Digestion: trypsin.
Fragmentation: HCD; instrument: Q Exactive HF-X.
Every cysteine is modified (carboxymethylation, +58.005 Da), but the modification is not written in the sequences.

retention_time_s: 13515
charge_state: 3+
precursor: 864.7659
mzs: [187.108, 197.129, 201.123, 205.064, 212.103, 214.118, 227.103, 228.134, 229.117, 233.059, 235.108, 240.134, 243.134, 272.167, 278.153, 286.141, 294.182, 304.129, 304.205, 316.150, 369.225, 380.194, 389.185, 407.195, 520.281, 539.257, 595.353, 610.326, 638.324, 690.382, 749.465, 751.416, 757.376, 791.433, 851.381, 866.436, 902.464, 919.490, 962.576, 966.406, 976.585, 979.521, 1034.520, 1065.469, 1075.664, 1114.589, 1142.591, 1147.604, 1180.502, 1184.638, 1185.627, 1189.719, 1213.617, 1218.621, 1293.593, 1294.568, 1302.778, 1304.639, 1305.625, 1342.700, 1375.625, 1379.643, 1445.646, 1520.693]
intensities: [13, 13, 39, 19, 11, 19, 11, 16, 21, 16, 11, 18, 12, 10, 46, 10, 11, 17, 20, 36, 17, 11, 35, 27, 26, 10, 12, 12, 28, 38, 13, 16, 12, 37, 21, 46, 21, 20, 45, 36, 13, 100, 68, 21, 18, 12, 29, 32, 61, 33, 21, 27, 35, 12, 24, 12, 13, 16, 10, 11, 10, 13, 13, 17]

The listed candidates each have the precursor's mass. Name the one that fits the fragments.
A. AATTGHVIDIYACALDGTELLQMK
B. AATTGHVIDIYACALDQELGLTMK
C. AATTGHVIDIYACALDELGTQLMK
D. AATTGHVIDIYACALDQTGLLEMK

It is D, AATTGHVIDIYACALDQTGLLEMK. Matched b and y ion counts: 14 for A, 15 for B, 14 for C and 17 for D.

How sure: 90%
Fragment annotation:
201.123: int. ID-28
205.064: int. AC-28
229.117: int. ID
233.059: int. AC
235.108: int. YA
243.134: int. LE
278.153: y2
389.185: y3-18
407.195: y3
520.281: y4
539.257: b6
610.326: a7
638.324: b7
690.382: y6
751.416: b8
791.433: y7
866.436: b9
902.464: y8-17
919.490: y8
979.521: b10
1034.520: y9
1114.589: a11
1142.591: b11
1147.604: y10
1185.627: a12
1213.617: b12
1218.621: y11
1379.643: y12